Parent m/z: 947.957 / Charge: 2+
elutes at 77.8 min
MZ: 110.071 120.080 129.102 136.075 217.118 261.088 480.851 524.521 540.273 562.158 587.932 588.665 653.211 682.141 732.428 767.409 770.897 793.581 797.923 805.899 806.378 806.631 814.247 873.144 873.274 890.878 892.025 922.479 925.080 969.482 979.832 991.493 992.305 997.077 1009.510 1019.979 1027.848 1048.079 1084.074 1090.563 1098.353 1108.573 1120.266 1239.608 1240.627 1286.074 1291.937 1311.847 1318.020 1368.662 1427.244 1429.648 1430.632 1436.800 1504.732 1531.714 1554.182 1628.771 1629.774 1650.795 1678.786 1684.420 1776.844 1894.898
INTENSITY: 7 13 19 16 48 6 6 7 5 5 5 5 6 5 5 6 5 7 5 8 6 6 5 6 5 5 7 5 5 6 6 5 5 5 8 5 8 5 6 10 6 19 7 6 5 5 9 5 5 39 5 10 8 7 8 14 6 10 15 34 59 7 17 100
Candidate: AAREFLYASVMEYFPT - 90%
Modified residues: none; Molecular formula: C89H127N19O25S; Monoisotopic mass: 1893.8971 Da; Explained intensity: 53%; Protein's organism: Bos taurus; Observed mass: 1893.899 Da; Order taken from the database: A1-A8, P15-T16
Interpreted peaks: 120.080 immonium F, 136.075 immonium Y, 217.118 y2, 922.479 b8, 991.493 b9-H2O, 1009.510 b9, 1090.563 b10-H2O, 1108.573 b10, 1239.608 b11, 1368.662 b12, 1531.714 b13, 1650.795 a14, 1678.786 b14, 1894.898 p

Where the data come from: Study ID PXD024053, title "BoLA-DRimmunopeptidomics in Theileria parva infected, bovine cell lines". Biological source: Bos taurus. No protease step here; the peptides were measured undigested.